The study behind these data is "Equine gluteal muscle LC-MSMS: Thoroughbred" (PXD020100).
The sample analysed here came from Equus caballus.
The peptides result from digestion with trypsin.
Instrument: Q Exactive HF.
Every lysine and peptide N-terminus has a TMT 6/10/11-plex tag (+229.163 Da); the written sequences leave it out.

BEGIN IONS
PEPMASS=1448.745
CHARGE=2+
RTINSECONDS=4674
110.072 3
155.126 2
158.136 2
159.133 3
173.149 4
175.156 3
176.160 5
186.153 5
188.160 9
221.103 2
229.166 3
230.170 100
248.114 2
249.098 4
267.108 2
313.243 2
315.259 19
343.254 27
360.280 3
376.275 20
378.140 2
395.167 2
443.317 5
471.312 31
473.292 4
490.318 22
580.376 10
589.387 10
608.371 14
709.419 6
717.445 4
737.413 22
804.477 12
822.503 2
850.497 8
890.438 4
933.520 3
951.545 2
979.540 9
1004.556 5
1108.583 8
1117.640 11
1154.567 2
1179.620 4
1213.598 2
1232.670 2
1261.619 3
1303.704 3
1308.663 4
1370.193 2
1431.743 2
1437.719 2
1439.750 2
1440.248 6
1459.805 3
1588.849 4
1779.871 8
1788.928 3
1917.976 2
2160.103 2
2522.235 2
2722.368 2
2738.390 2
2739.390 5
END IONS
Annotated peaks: 110.072 = H immonium, 230.170 = cleaved tag, 249.098 = int(HE-H2O), 267.108 = int(HE), 315.259 = a1+, 343.254 = b1+, 376.275 = y1+, 395.167 = int(QHE), 443.317 = a2+, 471.312 = b2+, 473.292 = y2-NH3+, 490.318 = y2+, 580.376 = a3+, 589.387 = y3+, 608.371 = b3+, 709.419 = a4+, 717.445 = y4+, 737.413 = b4+, 804.477 = y5+, 822.503 = a5+, 850.497 = b5+, 890.438 = b13++, 933.520 = y6+, 951.545 = a6+, 979.540 = b6+, 1004.556 = y7+, 1108.583 = b7+, 1117.640 = y8+, 1154.567 = b18++, 1179.620 = b8+, 1213.598 = y19++, 1232.670 = y9+, 1303.704 = y10+, 1308.663 = b9+, 1439.750 = precursor-H2O++, 1440.248 = precursor-NH3++, 1459.805 = y11+, 1588.849 = y12+, 1779.871 = b13+, 1788.928 = y14+, 1917.976 = y15+, 2160.103 = y17+
Top candidate: LQHELEEAEERADIAESQVNK
Confidence: 50%
Competing matches: IQHELEEAEERADIAESQVNK (confidence 50%)
These differ only by I and L, which have the same mass.
Observed mass: 2895.475 Da